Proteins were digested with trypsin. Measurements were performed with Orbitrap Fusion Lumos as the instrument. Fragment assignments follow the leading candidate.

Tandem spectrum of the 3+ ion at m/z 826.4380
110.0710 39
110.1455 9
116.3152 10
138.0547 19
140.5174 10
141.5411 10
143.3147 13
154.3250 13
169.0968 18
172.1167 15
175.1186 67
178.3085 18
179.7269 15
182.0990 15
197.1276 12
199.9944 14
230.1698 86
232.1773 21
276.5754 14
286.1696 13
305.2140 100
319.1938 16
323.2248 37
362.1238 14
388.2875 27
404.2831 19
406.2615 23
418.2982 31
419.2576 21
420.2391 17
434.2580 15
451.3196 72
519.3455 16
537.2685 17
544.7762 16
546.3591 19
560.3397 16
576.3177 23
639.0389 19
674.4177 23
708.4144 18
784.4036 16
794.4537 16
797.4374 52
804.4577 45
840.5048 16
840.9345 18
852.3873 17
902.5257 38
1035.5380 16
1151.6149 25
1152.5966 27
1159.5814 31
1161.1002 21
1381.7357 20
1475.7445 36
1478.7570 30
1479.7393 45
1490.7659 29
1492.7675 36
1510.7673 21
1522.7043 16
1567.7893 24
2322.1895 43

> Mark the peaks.
y1 at 175.12 | y7 at 1151.61 | y7(2+) at 576.32 | y9 at 1381.74 | y10 at 1510.77 | y11 at 1567.79 | y11(2+) at 784.40 | y12(2+) at 840.93 | b1 at 406.26 | b2 at 519.35 | b4 at 797.44 | y10-18 at 1492.77 | whole tag at 305.21

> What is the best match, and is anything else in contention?
[+304.2071]-TLYDLGETEGETEQK[+304.2071]R
Certainty: 99%

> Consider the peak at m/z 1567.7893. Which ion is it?
Ion: y11. m/z: 1567.7893. Corresponds to the last 11 residues (GETEGETEQKR), charge 1+.

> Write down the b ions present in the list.
b1, b2 and b4.

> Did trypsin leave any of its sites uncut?
Total missed: 1 (after K15).

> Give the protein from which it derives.
40S small subunit processome assembly factor 1 (Fsaf1, Q8CIL4), residues 25 to 40.